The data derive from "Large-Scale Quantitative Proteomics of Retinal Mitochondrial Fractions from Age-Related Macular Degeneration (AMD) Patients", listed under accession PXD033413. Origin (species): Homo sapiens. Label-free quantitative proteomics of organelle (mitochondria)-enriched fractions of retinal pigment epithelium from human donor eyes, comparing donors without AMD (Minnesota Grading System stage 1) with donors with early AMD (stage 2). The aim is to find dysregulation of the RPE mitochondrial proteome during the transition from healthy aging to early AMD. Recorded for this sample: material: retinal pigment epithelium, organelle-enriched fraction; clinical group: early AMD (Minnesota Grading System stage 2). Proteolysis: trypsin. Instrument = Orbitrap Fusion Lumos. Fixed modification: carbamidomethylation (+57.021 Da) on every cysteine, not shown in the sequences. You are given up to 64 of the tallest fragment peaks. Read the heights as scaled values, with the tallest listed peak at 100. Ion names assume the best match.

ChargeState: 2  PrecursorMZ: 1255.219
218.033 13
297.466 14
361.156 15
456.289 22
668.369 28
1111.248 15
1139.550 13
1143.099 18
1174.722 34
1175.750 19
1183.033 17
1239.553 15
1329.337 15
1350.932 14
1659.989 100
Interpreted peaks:
b3 361.156
b12^2 668.369
y11 1174.722
y16 1659.989
Matches:
* SCLITFKPGAFIPGVPVQPVLLR (prob. 0.60)